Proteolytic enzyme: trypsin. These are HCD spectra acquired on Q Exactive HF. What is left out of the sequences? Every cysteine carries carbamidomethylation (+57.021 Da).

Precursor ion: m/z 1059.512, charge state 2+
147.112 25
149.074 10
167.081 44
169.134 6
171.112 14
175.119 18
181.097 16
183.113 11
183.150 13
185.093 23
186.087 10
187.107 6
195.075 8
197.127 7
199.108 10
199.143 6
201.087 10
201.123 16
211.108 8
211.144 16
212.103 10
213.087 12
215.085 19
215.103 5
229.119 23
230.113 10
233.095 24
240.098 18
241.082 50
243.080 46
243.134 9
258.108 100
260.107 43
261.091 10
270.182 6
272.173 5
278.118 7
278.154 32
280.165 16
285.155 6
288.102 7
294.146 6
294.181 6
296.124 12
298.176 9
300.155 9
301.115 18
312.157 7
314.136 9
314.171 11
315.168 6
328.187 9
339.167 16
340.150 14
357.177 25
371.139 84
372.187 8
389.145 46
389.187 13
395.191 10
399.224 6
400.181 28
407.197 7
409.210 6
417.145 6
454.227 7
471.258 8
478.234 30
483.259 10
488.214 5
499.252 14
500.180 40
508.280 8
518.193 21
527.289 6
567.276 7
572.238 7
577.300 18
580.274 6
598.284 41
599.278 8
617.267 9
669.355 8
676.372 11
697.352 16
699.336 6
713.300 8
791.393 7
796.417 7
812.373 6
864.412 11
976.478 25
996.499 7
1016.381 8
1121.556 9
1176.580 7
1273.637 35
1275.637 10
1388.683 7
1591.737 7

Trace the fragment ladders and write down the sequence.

Precursor m/z 1059.512, charge 2+, neutral mass 2117.009 Da.

For the y series, read from the C-terminus and start from water plus a proton (19.018):
y1 147.112: +128.094 = K
y2 278.154: +131.042 = M
y3 407.197: +129.043 = E
y4 478.234: +71.037 = A
y5 577.300: +99.066 = V
y6 676.372: +99.072 = V
y7 791.393: +115.021 = D
y9 976.478: +185.085 = a gap that fits A + N, or G + Q (order open)
y11 1176.580: +200.102 = a gap that fits L/I + S, or T + V (order open)
y12 1273.637: +97.057 = P
y13 1388.683: +115.046 = D
From the final y ion to the full peptide (MH+): 729.33 = an unread stretch

b series, read from the N-terminus, beginning at a proton (1.007):
b2 261.091: +260.084 = a gap that fits E + M (order open)
b3 389.145: +128.054 = Q
b4 518.193: +129.048 = E
b5 617.267: +99.074 = V

Given the precursor mass, the b ion at 617.267 and the y ion at 1388.683 break bonds that are 113.07 apart: L/I

The steps fix [260.084]QEVLDP[200.102][185.085]DVVAEMK, where a mass stands for residues that they leave open. Read L as L or I.

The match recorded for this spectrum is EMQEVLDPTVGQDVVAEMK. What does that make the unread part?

260.084 = EM (calculated 260.083)
200.102 = TV (calculated 200.116)
185.085 = GQ (calculated 185.080)
Its calculated mass is 2117.002 Da, and the precursor gives 2117.009.

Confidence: confident, 99%
Peaks accounted for:
- y1, 147.112
- y2, 278.154
- y3, 407.197
- y4, 478.234
- y5, 577.300
- y6, 676.372
- y7, 791.393
- y9, 976.478
- y11, 1176.580
- y12, 1273.637
- y13, 1388.683
- b2, 261.091
- b3, 389.145
- b4, 518.193
- b5, 617.267
- y3-H2O, 389.187
- b2-H2O, 243.080
- b3-H2O, 371.139
- b4-H2O, 500.180
- a2, 233.095
- int VVA, 270.182
- int PTV-H2O, 280.165
- int VGQ, 285.155
- int DPT-H2O, 296.124
- int PTV, 298.176
- int VAE, 300.155
- int GQD, 301.115
- int DPT, 314.136
- int DVV, 314.171
- int VLD, 328.187
- int QEV-H2O, 339.167
- int QEV, 357.177
- int VVAE, 399.224
- int VGQD, 400.181
- int PTVGQ, 483.259
- int MQEV, 488.214
- int PTVGQD, 598.284